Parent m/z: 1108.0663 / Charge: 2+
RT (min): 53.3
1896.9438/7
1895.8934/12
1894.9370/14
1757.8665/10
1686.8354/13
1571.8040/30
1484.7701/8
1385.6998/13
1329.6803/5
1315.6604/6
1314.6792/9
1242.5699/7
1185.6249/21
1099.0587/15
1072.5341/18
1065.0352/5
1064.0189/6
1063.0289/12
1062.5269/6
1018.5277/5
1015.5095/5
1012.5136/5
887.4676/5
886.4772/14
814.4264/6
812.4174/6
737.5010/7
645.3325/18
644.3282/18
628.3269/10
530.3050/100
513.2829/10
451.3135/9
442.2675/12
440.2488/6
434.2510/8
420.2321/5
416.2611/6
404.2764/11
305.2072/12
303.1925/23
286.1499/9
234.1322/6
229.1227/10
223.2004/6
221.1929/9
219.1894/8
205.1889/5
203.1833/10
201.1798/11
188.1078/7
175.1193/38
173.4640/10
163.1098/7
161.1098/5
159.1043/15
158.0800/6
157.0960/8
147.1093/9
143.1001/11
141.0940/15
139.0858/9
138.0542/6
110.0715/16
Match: (itraq8)-H(ox)ADSVAELGEQIDNLQR
Estimated confidence: 0.75
Runners-up: none of these (confidence 0.25)
Fragment ions:
110.0715: immonium H
175.1193: y1
286.1499: y2-NH3
416.2611: y3
513.2829: y4-NH3
530.3050: y4
644.3282: b3
645.3325: y5
812.4174: b5-H2O
886.4772: y7
1012.5136: b7-H2O
1015.5095: y8
1072.5341: y9
1099.0587: p-H2O^2
1185.6249: y10
1314.6792: y11
1385.6998: y12
1484.7701: y13
1571.8040: y14
1686.8354: y15
1757.8665: y16
1894.9370: b15-H2O

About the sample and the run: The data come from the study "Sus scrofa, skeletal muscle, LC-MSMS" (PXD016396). Source organism: Sus scrofa domesticus. Sample details: run type: fraction series; strain: Duroc x Landrace x Large White crossbred; material: longissimus dorsi skeletal muscle; multiplexed diets: control (1.31% lysine), lysine deficiency (0.83% lysine), lysine rescue, pooled reference; fraction: 10. The protease used was trypsin. The instrument was Orbitrap Fusion, and the fragmentation method was HCD.